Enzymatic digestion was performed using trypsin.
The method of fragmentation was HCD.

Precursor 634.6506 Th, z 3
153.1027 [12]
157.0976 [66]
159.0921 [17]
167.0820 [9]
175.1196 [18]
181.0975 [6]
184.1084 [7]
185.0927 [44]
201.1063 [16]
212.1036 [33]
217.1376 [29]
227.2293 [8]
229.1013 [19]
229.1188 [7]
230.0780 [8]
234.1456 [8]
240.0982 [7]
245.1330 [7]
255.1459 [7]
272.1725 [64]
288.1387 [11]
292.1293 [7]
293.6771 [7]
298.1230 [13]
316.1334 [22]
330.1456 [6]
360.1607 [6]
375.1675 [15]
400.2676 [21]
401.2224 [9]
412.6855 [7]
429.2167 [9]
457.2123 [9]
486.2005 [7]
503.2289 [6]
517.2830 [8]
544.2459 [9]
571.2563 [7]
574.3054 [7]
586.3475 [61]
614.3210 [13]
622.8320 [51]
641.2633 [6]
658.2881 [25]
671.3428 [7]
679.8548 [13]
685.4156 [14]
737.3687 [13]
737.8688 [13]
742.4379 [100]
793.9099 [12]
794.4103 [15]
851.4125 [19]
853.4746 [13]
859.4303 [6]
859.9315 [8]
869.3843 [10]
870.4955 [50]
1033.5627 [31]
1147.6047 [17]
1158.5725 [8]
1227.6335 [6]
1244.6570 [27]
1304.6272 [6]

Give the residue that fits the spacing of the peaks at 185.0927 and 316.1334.
Difference 131.0407, in line with methionine (M) (residue mass 131.0405).

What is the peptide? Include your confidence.
SPMIDNPNYQGVWKPR 98%

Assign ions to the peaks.
y_1 (175.12) | y_2 (272.17) | y_3 (400.27) | y_4 (586.35) | y_4(2+) (293.68) | y_5 (685.42) | y_6 (742.44) | y_7 (870.50) | y_8 (1033.56) | y_8(2+) (517.28) | y_9 (1147.60) | y_9(2+) (574.31) | y_10 (1244.66) | y_10(2+) (622.83) | y_11(2+) (679.85) | y_12(2+) (737.37) | y_13(2+) (793.91) | y_14(2+) (859.43) | b_2 (185.09) | b_3 (316.13) | b_4 (429.22) | b_5 (544.25) | b_6 (658.29) | b_8 (869.38) | y_2-17 (255.15) | y_7-17 (853.47) | y_10-17 (1227.63) | y_10-17(2+) (614.32) | y_11-17(2+) (671.34) | b_2-18 (167.08) | b_3-18 (298.12) | b_6-17 (641.26) | a_2 (157.10) | a_3 (288.14) | a_4 (401.22) | internal NP-28 (184.11) | internal PM-28 (201.11) | internal NP (212.10) | internal MI-28 (217.14) | internal PM (229.10) | internal ID (229.12) | internal DN (230.08) | internal MI (245.13) | internal YQ (292.13) | internal MID (360.16) | internal PNY (375.17) | internal PMID (457.21) | internal PNYQ (503.23) | internal PMIDN (571.26) | imm W (159.09) | y_12(2+) iso1 (737.87) | y_13(2+) iso1 (794.41) | y_14(2+) iso1 (859.93)

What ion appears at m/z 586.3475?
The peak at m/z 586.3475 is y_4: the last 4 residues (WKPR), charge 1+.

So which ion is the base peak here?
The ion observed at m/z 742.4379 is y_6. It represents the last 6 residues (GVWKPR), charge 1+.

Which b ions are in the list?
b2, b3, b4, b5, b6 and b8.